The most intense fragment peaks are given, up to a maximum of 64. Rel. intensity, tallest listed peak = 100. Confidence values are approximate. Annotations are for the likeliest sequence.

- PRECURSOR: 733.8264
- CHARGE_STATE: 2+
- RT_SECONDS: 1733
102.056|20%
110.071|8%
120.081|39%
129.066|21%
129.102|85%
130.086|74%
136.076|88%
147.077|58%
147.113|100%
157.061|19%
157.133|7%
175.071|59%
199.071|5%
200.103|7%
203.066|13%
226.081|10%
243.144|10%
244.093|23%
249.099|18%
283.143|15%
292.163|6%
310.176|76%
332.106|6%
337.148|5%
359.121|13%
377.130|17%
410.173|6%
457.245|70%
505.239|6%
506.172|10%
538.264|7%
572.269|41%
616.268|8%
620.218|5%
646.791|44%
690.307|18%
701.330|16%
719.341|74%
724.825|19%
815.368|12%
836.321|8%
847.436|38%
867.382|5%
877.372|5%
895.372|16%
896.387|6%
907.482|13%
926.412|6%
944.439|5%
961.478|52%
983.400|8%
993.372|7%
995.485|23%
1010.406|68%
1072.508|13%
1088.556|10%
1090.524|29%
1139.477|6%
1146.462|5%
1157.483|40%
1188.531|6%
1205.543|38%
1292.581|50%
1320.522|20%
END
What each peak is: imm. E = 102.056; imm. F = 120.081; y1-H2O = 129.102; y1-NH3 = 130.086; imm. Y = 136.076; a2 = 147.077; y1 = 147.113; b2-H2O = 157.061; b2 = 175.071; int. SD = 203.066; int. NK = 243.144; b3-H2O = 244.093; y2-H2O = 292.163; y2 = 310.176; int. SDE = 332.106; b4-H2O = 359.121; b4 = 377.130; int. FDF = 410.173; y3 = 457.245; int. NKFD = 505.239; b5 = 506.172; int. KFDF = 538.264; y4 = 572.269; b6 = 620.218; y10 2+ = 646.791; y11 2+ = 690.307; y5-H2O = 701.330; y5 = 719.341; precursor-H2O 2+ = 724.825; y6 = 847.436; a8 = 867.382; b8-H2O = 877.372; b8 = 895.372; y7 = 961.478; b9-NH3 = 993.372; b9 = 1010.406; y8-H2O = 1072.508; y8 = 1090.524; b10-H2O = 1139.477; b10 = 1157.483; y9-NH3 = 1188.531; y9 = 1205.543; y10 = 1292.581; b11 = 1320.522
Sequence: SSSDENKFDFYK [high]
Mods: none
Formula: C65H91N15O24
Theoretical neutral mass: 1465.6361 Da
Cleavages seen: 11 of 11
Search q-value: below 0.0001
Taxon: Sordaria macrospora
Observed mass: 1465.638 Da

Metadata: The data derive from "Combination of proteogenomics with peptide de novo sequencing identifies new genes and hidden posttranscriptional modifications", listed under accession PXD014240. Source organism: Sordaria macrospora. Sample conditions: strain: R19027 (wild type); genotype: wild type; genome: PRJNA391581; material: mycelium; time: 7 days; medium: BMM liquid medium; method: trypsin digestion, pH 8. The protein sample was treated with trypsin for digestion.